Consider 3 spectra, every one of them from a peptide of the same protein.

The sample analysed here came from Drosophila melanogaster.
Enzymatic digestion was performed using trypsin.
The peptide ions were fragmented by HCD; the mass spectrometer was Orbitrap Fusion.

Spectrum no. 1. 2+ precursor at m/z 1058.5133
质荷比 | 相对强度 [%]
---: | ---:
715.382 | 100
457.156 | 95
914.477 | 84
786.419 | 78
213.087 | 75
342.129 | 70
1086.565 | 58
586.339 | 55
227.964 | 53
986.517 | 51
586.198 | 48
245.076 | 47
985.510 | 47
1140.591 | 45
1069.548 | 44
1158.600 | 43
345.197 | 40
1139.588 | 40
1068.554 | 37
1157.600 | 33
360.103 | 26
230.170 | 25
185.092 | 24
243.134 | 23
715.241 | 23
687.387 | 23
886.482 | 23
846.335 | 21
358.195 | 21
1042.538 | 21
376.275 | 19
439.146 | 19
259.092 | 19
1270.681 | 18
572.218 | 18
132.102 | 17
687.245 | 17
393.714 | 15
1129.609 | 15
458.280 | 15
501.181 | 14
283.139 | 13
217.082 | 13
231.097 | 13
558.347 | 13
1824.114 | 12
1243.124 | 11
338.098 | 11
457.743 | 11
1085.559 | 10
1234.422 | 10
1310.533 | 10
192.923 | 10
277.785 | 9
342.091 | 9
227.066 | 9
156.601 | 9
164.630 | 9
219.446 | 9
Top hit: [TMT6plex]-DLQEAQATALPDEDEEL [99%]
Fragment ions: 132.102 = y1, 185.092 = int(PD-CO), 213.087 = int(PD), 217.082 = int(DE-CO), 227.066 = int(DE-H2O), 230.170 = tag ion, 231.097 = int(EE-CO), 243.134 = y2-H2O, 245.076 = int(DE), 259.092 = int(EE), 342.091 = int(DED-H2O), 342.129 = int(PDE), 345.197 = b1, 360.103 = int(DED), 457.156 = int(PDED), 458.280 = b2, 558.347 = a3, 586.198 = int(PDEDE), 586.339 = b3, 687.387 = a4, 715.241 = int(PDEDEE), 715.382 = b4, 786.419 = b5, 846.335 = y7, 886.482 = a6, 914.477 = b6, 985.510 = b7, 986.517 = b7+i, 1068.554 = b8-H2O, 1069.548 = b8-H2O+i, 1086.565 = b8, 1129.609 = a9, 1139.588 = b9-H2O, 1140.591 = b9-H2O+i, 1157.600 = b9, 1158.600 = b9+i, 1270.681 = b10

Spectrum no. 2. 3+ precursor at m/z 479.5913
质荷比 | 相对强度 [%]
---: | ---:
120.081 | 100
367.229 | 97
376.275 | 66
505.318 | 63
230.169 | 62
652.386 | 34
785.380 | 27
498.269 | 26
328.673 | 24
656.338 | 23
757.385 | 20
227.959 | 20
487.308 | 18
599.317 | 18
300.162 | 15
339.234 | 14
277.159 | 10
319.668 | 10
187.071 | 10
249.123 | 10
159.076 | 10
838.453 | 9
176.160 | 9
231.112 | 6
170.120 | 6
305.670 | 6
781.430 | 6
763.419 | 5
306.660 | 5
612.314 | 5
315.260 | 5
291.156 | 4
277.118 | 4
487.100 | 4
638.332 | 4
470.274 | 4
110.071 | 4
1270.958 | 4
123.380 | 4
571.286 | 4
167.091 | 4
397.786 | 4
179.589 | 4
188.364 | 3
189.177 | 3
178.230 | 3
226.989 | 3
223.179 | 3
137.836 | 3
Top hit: [TMT6plex]-HMTGEFEK[TMT6plex] [99%]
Fragment ions: 110.071 = imm(H), 120.081 = imm(F), 159.076 = int(TG), 187.071 = int(GE), 230.169 = tag ion, 249.123 = int(EF-CO), 277.118 = int(EF), 291.156 = b3-H2O^2, 300.162 = b3^2, 319.668 = b4-H2O^2, 328.673 = b4^2, 339.234 = a1, 367.229 = b1, 376.275 = y1, 470.274 = a2, 487.308 = y2-H2O, 498.269 = b2, 505.318 = y2, 599.317 = b3, 638.332 = b4-H2O, 652.386 = y3, 656.338 = b4, 757.385 = a5, 763.419 = y4-H2O, 781.430 = y4, 785.380 = b5, 838.453 = y5

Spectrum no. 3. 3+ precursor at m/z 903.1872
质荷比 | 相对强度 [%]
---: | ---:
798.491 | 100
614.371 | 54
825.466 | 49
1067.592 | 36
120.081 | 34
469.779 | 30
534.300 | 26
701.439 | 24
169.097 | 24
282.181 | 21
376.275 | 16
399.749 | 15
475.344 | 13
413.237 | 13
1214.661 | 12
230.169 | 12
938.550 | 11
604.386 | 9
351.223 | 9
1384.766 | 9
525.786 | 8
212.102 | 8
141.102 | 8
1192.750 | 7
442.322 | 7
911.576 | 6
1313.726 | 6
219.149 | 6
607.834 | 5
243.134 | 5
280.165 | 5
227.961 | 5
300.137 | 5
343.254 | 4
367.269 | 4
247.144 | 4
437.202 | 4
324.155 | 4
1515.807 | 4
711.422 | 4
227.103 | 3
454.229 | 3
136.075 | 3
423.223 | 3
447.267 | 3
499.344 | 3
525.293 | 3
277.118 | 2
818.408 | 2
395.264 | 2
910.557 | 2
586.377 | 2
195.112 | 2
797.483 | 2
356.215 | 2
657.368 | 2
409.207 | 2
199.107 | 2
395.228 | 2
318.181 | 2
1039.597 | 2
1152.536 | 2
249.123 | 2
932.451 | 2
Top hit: [TMT6plex]-LVGDPNLEFVAMPALLPPEVK[TMT6plex] [99%]
Fragment ions: 120.081 = imm(F), 141.102 = int(PA-CO), 169.097 = int(PA), 195.112 = int(PP), 199.107 = int(PE-CO), 212.102 = int(PN), 219.149 = int(FV-CO), 227.103 = int(PE), 230.169 = tag ion, 243.134 = int(LE), 247.144 = int(FV), 249.123 = int(EF-CO), 277.118 = int(EF), 282.181 = int(PAL), 300.137 = int(AMP), 318.181 = int(FVA), 324.155 = int(PPE), 343.254 = b1, 351.223 = y4^2, 376.275 = y1, 395.264 = int(PALL), 399.749 = y5^2, 423.223 = int(PPEV), 442.322 = b2, 454.229 = int(PNLE), 475.344 = y2, 499.344 = b3, 586.377 = y3-H2O, 604.386 = y3, 614.371 = b4, 701.439 = y4, 711.422 = b5, 798.491 = y5, 825.466 = b6, 910.557 = a7, 911.576 = y6, 938.550 = b7, 1039.597 = a8, 1067.592 = b8, 1192.750 = y9, 1214.661 = b9, 1313.726 = b10, 1384.766 = b11, 1515.807 = b12

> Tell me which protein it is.
GTP-binding nuclear protein Ran (Ran, Q9VZ23).

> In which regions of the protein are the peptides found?
HMTGEFEK (30-37), LVGDPNLEFVAMPALLPPEVK (168-188), DLQEAQATALPDEDEEL (200-216).

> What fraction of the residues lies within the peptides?
The protein has 216 residues and they cover 46 of them (21%).